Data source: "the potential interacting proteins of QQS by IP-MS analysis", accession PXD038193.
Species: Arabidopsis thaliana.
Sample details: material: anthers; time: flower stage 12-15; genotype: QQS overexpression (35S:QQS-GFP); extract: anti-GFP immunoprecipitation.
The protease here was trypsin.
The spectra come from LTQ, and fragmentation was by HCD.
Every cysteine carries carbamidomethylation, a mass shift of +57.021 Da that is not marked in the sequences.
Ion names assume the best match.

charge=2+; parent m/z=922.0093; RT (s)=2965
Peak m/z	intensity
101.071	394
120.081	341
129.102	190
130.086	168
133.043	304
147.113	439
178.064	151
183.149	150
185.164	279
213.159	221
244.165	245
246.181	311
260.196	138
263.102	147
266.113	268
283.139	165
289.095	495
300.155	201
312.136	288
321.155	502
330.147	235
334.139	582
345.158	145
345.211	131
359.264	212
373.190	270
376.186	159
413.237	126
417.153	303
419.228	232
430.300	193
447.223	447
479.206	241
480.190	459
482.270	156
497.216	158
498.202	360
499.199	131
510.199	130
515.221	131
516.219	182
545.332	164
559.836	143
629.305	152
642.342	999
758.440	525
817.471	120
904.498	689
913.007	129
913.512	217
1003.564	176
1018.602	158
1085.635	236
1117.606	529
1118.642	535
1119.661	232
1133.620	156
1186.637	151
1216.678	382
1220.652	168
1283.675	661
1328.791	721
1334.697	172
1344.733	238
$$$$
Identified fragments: y1+ +K at 147.11, y2+ +P at 244.17, y3+ +T at 345.21, y4+ +H at 482.27, y10+ at 1118.64, y10++ at 559.84, y12+ +PL at 1328.79, b3+ +QGP at 283.14, b5+ +MT at 515.22, y1-H2O+ at 129.10, y1-NH3+ at 130.09, b3-NH3+ at 266.11, b5-H2O+ at 497.22, b5-NH3+ at 498.20, b13-NH3+ at 1344.73, a1+ at 101.07, parent-H2O++ at 913.01, internal PMT-H2O at 312.14, internal PMT at 330.15, parent-H2O++ 13C at 913.51
Best match: QGPMTPLPDVVIIHTPK (90%)
Calculated mass: 1842.0073 Da
Intensity explained: 29%
Observed mass: 1842.004 Da
Residues whose order the peaks leave open: Q1-P3, M4-T5, P6-L7, P8-I13
Probable co-eluting peptide: FSQM[+15.9949]NSDLFGGVDAIVK, 2+, precursor 922.45. Ions: y2+ at 246.18, y3+ at 359.26, y4+ at 430.30, b4+ at 510.20, y5+ at 545.33, y8+ at 758.44, y11+ at 1133.62, y12+ at 1220.65, y13+ at 1334.70